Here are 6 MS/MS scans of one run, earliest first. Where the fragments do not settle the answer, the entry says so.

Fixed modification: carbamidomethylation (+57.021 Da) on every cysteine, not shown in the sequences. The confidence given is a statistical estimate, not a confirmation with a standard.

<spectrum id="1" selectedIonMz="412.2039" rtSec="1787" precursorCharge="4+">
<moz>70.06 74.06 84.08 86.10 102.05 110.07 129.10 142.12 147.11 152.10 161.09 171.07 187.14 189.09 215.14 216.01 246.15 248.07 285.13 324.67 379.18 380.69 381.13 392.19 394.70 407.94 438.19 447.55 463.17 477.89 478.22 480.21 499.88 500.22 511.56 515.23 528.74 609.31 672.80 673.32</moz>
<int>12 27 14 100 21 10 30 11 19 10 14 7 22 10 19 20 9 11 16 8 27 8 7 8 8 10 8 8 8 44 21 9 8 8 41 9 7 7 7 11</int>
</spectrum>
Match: unknown
Precursor neutral mass: 1644.786 Da

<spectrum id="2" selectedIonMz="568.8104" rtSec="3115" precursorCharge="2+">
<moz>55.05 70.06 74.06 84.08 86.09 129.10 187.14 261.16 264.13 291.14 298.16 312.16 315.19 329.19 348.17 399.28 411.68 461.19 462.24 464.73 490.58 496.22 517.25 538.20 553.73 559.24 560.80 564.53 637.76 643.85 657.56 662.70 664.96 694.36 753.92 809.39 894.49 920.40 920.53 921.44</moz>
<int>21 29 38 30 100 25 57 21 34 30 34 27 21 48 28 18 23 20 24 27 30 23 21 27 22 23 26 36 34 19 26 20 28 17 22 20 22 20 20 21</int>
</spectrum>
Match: ITDIIHDPGR
Posterior probability: 25%
Precursor neutral mass: 1135.606 Da
Annotation:
70.06: Imm-P
74.06: Imm-T
86.09: Imm-L/I
187.14: a2
291.14: y5++
312.16: y3-NH3
329.19: y3
694.36: y6

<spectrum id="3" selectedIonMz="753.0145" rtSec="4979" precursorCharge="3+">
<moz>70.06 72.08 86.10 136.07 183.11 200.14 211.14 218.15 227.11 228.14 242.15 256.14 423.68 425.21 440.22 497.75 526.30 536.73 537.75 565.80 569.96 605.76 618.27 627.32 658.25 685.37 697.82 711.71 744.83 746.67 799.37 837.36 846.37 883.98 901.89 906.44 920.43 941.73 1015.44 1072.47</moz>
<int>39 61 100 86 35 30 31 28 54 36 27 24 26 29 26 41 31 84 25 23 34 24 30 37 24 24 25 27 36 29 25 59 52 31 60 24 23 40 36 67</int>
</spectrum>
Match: INNLEVSMVYPEPWCMPR + a sodium ion in place of a proton (+21.982 Da) (site open)
Posterior probability: 40%
Precursor neutral mass: 2256.022 Da
Annotation:
70.06: Imm-P
72.08: Imm-V
86.10: Imm-L/I
136.07: Imm-Y
200.14: a2
228.14: b2
423.68: y6++
536.73: y8++
618.27: y9++
846.37: y6
901.89: y14++
1015.44: y16++
1072.47: y8

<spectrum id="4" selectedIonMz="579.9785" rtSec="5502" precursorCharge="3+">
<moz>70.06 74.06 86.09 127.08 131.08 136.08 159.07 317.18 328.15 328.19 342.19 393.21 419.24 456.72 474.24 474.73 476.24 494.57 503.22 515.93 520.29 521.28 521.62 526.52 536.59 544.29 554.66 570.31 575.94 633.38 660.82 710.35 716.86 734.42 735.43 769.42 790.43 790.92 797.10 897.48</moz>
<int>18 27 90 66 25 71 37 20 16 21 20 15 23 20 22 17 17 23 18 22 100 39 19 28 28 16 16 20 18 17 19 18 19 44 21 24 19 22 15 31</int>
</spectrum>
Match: ASPETIAK[Carbamyl]YTLTMLR
Posterior probability: 85%
Elemental formula: C76H128N20O24S
Theoretical neutral mass: 1736.9131 Da
Explained intensity: 52%
Precursor neutral mass: 1736.914 Da
Annotation:
70.06: Imm-P
74.06: Imm-T
86.09: Imm-L/I
131.08: a2
136.08: Imm-Y
159.07: b2
317.18: y5++
328.15: internal PET
419.24: y3
520.29: y4
570.31: y9++
633.38: y5
716.86: b13-H2O++
734.42: y6
790.43: y13++
897.48: y7

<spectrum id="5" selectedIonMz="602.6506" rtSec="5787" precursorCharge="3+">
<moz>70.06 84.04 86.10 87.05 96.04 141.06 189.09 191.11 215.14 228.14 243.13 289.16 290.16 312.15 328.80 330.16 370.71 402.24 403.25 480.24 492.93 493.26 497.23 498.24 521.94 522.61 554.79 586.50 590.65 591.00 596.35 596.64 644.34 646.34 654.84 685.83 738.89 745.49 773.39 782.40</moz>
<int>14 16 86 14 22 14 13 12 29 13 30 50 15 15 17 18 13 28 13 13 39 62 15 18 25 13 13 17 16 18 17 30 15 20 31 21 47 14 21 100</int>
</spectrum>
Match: ELSPASLLSELNQIGGR with a sodium ion in place of a proton (+21.982 Da); the site is not settled
Posterior probability: 90%
Precursor neutral mass: 1804.930 Da
Annotation:
70.06: Imm-P
86.10: Imm-L/I
87.05: Imm-N
215.14: a2
243.13: b2
289.16: y3
312.15: b3-H2O
330.16: b3
370.71: y7-NH3++
402.24: y4
480.24: b5-H2O
498.24: y9++
554.79: y10++
596.64: precursor-H2O+++
644.34: y6
646.34: y12-NH3++
654.84: y12++
738.89: y14++
773.39: y15-H2O++
782.40: y15++

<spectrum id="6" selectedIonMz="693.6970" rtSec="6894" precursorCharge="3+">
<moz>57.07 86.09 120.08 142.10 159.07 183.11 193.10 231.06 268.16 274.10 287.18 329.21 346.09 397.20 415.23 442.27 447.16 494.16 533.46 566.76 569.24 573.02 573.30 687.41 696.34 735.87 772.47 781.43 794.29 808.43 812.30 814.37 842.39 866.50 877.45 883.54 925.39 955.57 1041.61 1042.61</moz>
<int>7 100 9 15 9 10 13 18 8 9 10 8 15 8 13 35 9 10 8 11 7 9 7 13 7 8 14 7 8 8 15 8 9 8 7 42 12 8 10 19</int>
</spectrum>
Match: DDDFFTALISAPVEK[Carbamyl]LVR
Posterior probability: 40%
Precursor neutral mass: 2078.069 Da
Annotation:
86.09: Imm-L/I
231.06: b2
268.16: internal APV
346.09: b3
442.27: y7++
687.41: y5
794.29: b7-H2O
812.30: b7
866.50: y7-NH3
883.54: y7
925.39: b8
1041.61: y9

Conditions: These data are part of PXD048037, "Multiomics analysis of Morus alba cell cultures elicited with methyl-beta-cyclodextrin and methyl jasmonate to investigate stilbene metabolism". The biological material was derived from Morus alba. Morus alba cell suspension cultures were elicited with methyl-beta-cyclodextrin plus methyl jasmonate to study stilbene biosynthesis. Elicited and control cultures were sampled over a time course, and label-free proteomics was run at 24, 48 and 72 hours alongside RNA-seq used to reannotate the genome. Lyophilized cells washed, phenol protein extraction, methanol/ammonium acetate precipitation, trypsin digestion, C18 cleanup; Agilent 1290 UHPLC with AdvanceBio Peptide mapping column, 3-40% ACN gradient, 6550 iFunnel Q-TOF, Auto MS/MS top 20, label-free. Experimental condition: material: suspension culture cells; extract: total protein, phenol extraction, tryptic digest. The digesting enzyme was trypsin. Instrument and fragmentation method: 6550 iFunnel Q-TOF LC/MS, CID.